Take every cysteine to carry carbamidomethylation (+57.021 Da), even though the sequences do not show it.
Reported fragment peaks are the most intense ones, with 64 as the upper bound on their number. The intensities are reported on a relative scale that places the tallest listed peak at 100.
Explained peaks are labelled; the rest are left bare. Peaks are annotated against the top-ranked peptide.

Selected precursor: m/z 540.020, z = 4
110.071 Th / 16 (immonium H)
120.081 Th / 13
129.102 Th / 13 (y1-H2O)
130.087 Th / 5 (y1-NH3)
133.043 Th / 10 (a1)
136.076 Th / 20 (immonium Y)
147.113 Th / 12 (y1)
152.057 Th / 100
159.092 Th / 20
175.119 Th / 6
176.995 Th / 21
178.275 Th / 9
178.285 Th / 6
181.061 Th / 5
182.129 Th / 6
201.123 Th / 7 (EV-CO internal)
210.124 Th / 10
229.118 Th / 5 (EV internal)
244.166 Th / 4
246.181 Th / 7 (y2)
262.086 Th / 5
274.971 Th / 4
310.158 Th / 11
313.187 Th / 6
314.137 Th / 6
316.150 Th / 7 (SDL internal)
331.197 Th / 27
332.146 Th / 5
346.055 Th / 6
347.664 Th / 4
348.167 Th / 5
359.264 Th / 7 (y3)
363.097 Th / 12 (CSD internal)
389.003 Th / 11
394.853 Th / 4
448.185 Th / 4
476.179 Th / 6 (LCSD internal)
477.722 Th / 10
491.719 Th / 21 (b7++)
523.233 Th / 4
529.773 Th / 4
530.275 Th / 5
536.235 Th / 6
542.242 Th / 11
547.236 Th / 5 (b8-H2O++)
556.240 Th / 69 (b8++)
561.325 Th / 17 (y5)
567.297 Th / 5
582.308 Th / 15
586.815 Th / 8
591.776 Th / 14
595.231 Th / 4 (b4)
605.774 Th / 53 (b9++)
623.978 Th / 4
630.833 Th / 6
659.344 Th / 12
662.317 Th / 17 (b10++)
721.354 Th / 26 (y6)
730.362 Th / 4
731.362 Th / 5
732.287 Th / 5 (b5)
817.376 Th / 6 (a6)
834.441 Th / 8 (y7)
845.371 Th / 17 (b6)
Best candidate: CYRDHLHEVLLCSDLVK
Confidence: near certain, 99%
Next best: none
Intensity explained: 47%
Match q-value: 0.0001
Neutral mass: 2156.051 Da
Residues the ladder does not order: C1-D4, S13-D14

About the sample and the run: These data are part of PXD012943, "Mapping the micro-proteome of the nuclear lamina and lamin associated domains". The analysed material came from Mus musculus. Protease for the digest: trypsin. Instrument: LTQ Orbitrap; fragmentation: HCD.